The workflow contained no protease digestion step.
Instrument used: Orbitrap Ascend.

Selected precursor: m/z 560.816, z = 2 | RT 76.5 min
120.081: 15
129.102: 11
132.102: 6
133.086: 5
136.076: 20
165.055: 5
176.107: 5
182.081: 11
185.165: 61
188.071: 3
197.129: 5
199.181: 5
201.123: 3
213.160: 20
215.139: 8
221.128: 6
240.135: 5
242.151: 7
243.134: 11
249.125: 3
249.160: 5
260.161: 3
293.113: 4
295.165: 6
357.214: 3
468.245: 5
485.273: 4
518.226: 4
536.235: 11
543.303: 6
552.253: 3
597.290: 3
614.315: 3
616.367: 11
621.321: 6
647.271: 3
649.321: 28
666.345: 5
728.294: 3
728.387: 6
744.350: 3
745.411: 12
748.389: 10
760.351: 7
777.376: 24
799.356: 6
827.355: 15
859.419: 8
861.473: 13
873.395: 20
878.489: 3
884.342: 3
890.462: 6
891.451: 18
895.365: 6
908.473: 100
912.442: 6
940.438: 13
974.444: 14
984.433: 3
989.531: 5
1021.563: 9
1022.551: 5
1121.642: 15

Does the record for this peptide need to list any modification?
No, none.

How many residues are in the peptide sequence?
9 amino acid residues.

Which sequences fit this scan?
VLYEKDIQL
Assignment confidence: confident, 99%

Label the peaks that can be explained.
132.10 y(1), 260.16 y(2), 616.37 y(5), 745.41 y(6), 908.47 y(7), 1021.56 y(8), 213.16 b(2), 748.39 b(6), 861.47 b(7), 989.53 b(8), 242.15 y(2)-H2O, 243.13 y(2)-NH3, 728.39 y(6)-NH3, 890.46 y(7)-H2O, 891.45 y(7)-NH3, 185.17 a(2), 293.11 internal YE, 357.21 internal KDI, 485.27 internal KDIQ, 536.24 internal YEKD, 136.08 Y immonium

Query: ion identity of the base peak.
The signal at m/z 908.473 is annotated y(7): the last 7 residues (YEKDIQL), charge 1+.

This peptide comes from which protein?
AKT-interacting protein (AKTIP, Q9H8T0), residues 200 to 208.

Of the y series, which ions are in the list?
y1, y2, y5, y6, y7 and y8.

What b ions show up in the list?
b2, b6, b7 and b8.